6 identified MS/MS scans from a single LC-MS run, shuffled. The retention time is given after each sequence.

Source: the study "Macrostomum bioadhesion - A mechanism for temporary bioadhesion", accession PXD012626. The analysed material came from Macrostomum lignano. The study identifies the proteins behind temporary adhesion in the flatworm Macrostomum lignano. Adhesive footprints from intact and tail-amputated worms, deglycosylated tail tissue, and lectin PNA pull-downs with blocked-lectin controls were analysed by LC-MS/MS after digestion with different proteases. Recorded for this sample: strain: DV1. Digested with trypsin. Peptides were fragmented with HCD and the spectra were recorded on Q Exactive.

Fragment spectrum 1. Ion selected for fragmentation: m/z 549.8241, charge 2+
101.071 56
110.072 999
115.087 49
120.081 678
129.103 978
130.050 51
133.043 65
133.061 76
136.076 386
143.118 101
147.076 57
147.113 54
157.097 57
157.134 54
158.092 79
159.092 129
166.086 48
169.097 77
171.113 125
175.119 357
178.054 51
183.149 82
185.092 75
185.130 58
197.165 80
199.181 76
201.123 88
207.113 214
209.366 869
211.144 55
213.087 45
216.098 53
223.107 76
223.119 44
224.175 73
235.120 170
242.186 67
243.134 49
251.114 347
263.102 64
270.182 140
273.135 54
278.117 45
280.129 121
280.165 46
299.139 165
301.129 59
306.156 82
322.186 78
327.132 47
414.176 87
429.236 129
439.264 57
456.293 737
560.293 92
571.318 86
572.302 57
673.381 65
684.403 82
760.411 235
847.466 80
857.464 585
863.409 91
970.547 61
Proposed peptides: {"KLPSLAQWR": 0.99}
Identified fragments:
857.464	y7
175.119	y1
760.411	y6
270.182	b5 2+
159.092	W immonium
429.236	y7 2+
560.293	y4
158.092	y1-NH3
224.175	b2-H2O
242.186	b2
673.381	y5
970.547	y8
101.071	Q immonium
RT: 35.1 min

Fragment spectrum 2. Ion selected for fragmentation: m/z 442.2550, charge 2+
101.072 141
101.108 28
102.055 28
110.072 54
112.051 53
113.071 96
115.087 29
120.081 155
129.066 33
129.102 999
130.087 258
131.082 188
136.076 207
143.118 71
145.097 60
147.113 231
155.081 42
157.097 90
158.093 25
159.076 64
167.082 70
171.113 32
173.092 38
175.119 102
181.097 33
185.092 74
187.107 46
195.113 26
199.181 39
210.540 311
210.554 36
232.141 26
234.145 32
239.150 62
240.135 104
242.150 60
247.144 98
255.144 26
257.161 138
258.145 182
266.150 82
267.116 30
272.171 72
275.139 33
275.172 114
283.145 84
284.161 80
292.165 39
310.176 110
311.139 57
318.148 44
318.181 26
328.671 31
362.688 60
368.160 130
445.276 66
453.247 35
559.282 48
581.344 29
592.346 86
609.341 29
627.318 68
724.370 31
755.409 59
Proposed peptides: {"KYFGIQK": 0.99}
Identified fragments:
129.102	y1-H2O
130.087	y1-NH3
147.113	y1
136.076	Y immonium
258.145	y2-NH3
120.081	F immonium
101.072	Q immonium
257.161	y2-H2O
368.160	internal YFG
275.172	y2
592.346	y5
445.276	y4
755.409	y6
292.165	b2
275.139	b2-NH3
609.341	b5
581.344	a5
101.108	a1
318.181	internal FGI
RT: 23.6 min

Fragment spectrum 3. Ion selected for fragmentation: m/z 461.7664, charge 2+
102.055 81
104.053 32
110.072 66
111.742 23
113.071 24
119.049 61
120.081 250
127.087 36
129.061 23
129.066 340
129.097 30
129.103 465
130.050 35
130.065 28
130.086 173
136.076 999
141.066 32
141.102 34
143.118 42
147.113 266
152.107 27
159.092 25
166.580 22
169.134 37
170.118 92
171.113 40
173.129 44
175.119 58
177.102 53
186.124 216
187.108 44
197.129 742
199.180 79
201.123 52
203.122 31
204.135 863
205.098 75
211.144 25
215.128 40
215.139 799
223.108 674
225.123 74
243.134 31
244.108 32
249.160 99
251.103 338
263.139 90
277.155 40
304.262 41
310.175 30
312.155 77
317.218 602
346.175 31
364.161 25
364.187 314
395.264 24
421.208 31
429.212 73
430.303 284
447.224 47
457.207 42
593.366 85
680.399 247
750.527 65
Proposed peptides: {"EISYLLGK": 0.99}
Identified fragments:
136.076	Y immonium
204.135	y2
215.139	a2
223.108	internal SY-CO
317.218	y3
129.103	y1-H2O
251.103	internal SY
364.187	internal ISY
430.303	y4
147.113	y1
680.399	y6
186.124	y2-H2O
130.086	y1-NH3
249.160	internal YL-CO
593.366	y5
102.055	a1
312.155	b3-H2O
225.123	b2-H2O
201.123	internal IS
187.108	y2-NH3
173.129	internal IS-CO
143.118	internal LG-CO
277.155	internal YL
171.113	internal LG
243.134	b2
346.175	internal ISY-H2O
RT: 35.9 min

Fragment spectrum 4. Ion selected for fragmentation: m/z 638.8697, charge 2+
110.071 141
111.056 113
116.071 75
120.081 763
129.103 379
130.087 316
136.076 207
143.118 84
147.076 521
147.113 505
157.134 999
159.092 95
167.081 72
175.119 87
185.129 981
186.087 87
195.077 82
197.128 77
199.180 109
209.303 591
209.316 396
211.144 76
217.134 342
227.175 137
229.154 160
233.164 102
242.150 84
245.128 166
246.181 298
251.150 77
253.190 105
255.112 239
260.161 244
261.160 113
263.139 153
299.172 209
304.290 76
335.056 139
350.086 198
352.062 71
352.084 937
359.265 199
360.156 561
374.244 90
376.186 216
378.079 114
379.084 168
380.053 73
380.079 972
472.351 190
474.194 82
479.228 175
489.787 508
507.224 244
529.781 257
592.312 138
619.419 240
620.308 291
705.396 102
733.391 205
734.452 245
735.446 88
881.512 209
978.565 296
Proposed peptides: {"LANPFDFLLVK": 0.99}
Identified fragments:
157.134	a2
185.129	b2
120.081	F immonium
360.156	internal PFD
489.787	y8 2+
147.113	y1
129.103	y1-H2O
130.087	y1-NH3
246.181	y2
978.565	y8
620.308	internal PFDFL
734.452	y6
507.224	internal PFDF
619.419	y5
376.186	internal DFL
881.512	y7
299.172	b3
733.391	internal PFDFLL
359.265	y3
472.351	y4
229.154	y2-NH3
374.244	internal FLL
RT: 63.3 min

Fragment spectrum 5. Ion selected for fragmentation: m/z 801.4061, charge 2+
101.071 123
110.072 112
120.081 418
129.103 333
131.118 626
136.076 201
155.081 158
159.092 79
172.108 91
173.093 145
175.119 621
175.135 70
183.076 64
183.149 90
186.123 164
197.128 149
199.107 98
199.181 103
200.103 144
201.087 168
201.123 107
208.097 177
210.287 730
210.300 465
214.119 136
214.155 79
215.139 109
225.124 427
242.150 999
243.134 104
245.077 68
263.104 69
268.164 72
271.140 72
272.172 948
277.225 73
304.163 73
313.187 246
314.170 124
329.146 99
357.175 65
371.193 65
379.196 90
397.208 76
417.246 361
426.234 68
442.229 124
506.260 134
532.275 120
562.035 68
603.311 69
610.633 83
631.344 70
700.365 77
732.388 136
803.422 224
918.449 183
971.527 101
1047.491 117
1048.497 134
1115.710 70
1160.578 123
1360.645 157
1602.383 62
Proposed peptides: {"LQAELEDATVDLER": 0.99}
Identified fragments:
242.150	b2
175.119	y1
225.124	b2-NH3
417.246	y3
313.187	b3
803.422	y7
918.449	y8
1360.645	y12
732.388	y6
1048.497	y9 isotope
442.229	b4
314.170	internal AEL
1160.578	y10
101.071	Q immonium
532.275	y4
1047.491	y9
329.146	internal QAE
214.155	a2
304.163	y2
631.344	y5
RT: 40.1 min

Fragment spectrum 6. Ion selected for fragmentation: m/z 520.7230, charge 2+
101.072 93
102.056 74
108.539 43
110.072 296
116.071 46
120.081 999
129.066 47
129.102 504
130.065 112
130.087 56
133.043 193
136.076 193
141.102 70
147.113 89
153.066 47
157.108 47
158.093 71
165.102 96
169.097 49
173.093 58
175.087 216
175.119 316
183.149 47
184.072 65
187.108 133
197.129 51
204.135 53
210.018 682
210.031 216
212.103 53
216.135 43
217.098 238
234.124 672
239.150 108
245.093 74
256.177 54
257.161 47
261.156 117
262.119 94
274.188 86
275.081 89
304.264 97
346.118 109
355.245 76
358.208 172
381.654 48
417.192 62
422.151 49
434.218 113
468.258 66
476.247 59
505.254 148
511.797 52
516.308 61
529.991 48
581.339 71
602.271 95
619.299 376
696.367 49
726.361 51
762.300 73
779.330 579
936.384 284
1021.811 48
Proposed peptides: {"NFC[+57.0215]NAC[+57.0215]VR": 0.99}
Identified fragments:
120.081	F immonium
234.124	a2
779.330	y6
619.299	y5
175.119	y1
133.043	C(cam) immonium
505.254	y4
434.218	y3
346.118	internal C[+57.0215]NA
602.271	y5-NH3
262.119	b2
275.081	internal C[+57.0215]N
274.188	y2
245.093	b2-NH3
762.300	y6-NH3
158.093	y1-NH3
417.192	y3-NH3
256.177	y2-H2O
422.151	b3
381.654	y6-NH3 2+
257.161	y2-NH3
157.108	y1-H2O
RT: 22.4 min